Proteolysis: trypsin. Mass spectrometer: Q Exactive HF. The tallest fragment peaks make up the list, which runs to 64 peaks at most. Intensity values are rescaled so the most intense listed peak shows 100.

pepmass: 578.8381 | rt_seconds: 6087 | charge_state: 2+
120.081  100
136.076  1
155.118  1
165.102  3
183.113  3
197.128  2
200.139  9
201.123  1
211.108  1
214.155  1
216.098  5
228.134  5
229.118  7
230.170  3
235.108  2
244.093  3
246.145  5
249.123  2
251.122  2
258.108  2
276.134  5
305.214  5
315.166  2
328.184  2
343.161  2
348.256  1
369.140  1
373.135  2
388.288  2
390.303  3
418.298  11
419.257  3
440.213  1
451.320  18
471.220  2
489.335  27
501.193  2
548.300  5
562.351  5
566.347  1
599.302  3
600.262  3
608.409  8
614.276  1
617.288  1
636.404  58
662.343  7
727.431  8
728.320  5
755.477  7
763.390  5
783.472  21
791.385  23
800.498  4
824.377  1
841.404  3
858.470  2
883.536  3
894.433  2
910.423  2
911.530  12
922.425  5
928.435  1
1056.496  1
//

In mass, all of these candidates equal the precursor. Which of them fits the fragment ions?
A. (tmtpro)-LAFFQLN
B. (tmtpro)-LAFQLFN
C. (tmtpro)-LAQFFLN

Pick A, (tmtpro)-LAFFQLN.

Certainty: 85%
Ion assignments:
120.081: imm F
636.404: b3
489.335: b2
783.472: b4
911.530: b5
418.298: b1
608.409: a3
755.477: a4
229.118: y2-NH3
246.145: y2
228.134: y2-H2O
276.134: internal-FQ
305.214: cleaved tag
883.536: a5
390.303: a1